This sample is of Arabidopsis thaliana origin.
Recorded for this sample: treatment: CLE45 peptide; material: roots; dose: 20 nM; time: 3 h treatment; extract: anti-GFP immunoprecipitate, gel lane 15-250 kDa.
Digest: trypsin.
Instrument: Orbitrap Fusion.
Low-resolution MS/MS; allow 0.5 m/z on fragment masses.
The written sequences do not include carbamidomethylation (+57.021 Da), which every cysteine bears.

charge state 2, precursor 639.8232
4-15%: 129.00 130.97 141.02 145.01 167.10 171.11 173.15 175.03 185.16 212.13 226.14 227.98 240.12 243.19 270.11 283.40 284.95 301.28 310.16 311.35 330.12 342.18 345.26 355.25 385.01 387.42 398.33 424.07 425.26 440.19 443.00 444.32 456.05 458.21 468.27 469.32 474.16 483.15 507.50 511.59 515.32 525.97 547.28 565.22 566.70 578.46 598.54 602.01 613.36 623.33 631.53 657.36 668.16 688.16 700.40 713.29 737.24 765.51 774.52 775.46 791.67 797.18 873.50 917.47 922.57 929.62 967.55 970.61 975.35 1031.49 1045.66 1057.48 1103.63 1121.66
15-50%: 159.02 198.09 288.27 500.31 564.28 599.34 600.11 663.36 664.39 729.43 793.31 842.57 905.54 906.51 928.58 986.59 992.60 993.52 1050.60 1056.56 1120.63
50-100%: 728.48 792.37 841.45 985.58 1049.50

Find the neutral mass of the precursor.
The m/z less the proton mass (1.00728), all multiplied by 2, is 1277.632 Da.

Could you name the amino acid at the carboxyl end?
R = arginine.

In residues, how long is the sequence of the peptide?
12 residues.

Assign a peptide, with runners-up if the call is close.
ASAGSLEVM[Oxidation]ELR
Assignment confidence: 0.99

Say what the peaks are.
130.97,a2
141.02,b2-H2O
159.02,b2
175.03,y1
212.13,b3-H2O
288.27,y2
547.28,y4-NH3
564.28,y4
565.22,y4 13C
663.36,y5
664.39,y5 13C
792.37,y6
793.31,y6 13C
905.54,y7
906.51,y7 13C
975.35,y8-NH3
992.60,y8
993.52,y8 13C
1031.49,y9-H2O
1049.50,y9
1050.60,y9 13C
1120.63,y10
1121.66,y10 13C

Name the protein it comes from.
rRNA methyltransferase 1, mitochondrial (At2g19870, Q8W497), residues 463 to 474; it is shared, with other genes numbering 3.

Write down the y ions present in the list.
y1, y2, y4, y5, y6, y7, y8, y9 and y10.